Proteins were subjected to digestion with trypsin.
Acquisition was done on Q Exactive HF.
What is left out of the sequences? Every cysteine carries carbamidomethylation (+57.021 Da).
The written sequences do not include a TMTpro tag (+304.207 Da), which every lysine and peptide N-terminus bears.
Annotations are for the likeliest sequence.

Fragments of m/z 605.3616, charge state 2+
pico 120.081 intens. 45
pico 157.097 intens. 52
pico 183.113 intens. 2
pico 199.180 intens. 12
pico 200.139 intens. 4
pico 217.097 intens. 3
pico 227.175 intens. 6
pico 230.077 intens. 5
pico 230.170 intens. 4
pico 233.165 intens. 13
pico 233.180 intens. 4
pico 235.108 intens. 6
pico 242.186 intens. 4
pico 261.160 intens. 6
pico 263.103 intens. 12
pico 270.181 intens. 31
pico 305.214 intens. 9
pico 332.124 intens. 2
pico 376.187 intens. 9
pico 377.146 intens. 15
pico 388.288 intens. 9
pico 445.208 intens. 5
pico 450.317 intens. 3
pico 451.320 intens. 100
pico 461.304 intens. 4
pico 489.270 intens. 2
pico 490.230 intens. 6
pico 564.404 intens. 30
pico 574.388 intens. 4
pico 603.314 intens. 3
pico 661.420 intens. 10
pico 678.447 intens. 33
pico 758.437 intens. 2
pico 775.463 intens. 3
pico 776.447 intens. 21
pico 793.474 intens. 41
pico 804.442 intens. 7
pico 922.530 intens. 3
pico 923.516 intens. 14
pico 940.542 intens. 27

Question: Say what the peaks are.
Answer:
758.437 → y6
678.447 → b3 +FLL
793.474 → b4 +D
775.463 → b4-H2O
120.081 → imm F
305.214 → whole tag

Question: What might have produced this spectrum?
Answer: FLLDLER (confidence 85%)

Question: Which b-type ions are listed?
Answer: b3 and b4.